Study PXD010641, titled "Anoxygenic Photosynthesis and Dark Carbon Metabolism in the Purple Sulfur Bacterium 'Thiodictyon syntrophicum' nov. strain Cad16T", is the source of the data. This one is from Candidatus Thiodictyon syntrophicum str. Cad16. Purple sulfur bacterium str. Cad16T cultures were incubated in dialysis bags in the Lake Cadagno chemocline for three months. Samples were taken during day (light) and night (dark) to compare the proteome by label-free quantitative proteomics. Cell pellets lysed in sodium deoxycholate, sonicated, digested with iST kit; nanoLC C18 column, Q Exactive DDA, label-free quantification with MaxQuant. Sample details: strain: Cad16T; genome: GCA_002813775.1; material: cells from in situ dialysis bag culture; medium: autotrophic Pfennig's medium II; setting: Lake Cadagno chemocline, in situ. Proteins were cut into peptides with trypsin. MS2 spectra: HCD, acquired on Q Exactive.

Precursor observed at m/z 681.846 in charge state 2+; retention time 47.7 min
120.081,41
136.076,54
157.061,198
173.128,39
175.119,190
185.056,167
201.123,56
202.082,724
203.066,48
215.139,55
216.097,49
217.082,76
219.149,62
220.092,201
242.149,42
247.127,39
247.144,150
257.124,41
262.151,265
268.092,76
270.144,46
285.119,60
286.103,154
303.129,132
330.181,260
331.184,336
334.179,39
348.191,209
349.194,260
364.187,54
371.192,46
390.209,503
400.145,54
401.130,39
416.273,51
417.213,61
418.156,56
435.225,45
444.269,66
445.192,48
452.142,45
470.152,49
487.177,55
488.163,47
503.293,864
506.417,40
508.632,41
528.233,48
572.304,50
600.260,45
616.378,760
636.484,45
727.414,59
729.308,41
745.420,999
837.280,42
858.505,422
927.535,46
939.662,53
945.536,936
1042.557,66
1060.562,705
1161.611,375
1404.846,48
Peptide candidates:
1. SNTDSLEIIQSR (confident)
Calculated mass: 1361.6787 Da
Neutral mass: 1361.677 Da
Order taken from the database: S1-N2
Assigned peaks: int. SL-CO (173.128); y1 (175.119); b2-NH3 (185.056); int. SL (201.123); b2 (202.082); int. DS (203.066); int. NT (216.097); int. TD (217.082); int. IQ (242.149); y2 (262.151); b3-H2O (285.119); b3-NH3 (286.103); b3 (303.129); y3 (390.209); b4-H2O (400.145); b4-NH3 (401.130); b4 (418.156); int. DSLE (445.192); b5-H2O (487.177); b5-NH3 (488.163); y4 (503.293); y10-H2O(2+) (572.304); b6-H2O (600.260); y5 (616.378); y6-H2O (727.414); b7-H2O (729.308); y6 (745.420); y7 (858.505); y8 (945.536); y9-H2O (1042.557); y9 (1060.562); y10 (1161.611)